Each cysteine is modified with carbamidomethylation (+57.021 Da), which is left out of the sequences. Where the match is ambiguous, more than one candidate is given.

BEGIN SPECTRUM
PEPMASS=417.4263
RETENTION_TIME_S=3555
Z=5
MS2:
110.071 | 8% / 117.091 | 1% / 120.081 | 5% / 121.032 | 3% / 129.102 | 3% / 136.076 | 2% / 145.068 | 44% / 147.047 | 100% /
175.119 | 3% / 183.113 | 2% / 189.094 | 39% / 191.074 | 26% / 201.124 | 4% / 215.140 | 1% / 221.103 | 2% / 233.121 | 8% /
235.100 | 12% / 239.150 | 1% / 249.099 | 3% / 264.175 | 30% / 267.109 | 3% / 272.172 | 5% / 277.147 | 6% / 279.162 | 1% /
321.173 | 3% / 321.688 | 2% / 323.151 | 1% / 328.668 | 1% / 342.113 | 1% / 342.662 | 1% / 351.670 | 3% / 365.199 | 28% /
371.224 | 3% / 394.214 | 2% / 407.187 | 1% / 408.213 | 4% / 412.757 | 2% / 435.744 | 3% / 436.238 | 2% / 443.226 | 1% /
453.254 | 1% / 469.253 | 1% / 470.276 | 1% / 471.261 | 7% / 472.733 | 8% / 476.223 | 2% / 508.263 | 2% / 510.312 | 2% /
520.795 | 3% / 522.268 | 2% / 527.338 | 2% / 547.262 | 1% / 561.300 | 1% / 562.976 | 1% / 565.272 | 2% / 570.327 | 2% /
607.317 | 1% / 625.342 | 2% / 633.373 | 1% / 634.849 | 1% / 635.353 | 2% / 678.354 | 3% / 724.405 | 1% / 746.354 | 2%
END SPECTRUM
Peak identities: y4++ (264.175); b8++ (472.733); Imm-H (110.071); y8++ (471.261); y2 (272.172); b7++ (408.213); y6++ (371.224); y1 (175.119); y7++ (435.744); y9++ (520.795); b6 (678.354); y5++ (321.688); y10++ (570.327); y4 (527.338); y4-NH3 (510.312); b9++ (522.268); y5-NH3 (625.342); y11++ isotope (635.353); a2 (215.140); y6-NH3 (724.405); b5 (607.317); y12+++ (469.253); y11++ (634.849)
Leading candidate: IEHQVAHEVVAEVDVRPR
Confidence: firm
Elemental formula: C90H147N29O28 | Calculated mass: 2082.0970 Da | Residues whose order the peaks leave open: I1-V5, V15-R16

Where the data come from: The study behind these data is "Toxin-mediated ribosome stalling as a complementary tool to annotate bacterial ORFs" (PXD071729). Organism of origin: Mycobacterium tuberculosis H37Rv. The digesting enzyme was trypsin. The experiment used Orbitrap Eclipse as its mass spectrometer.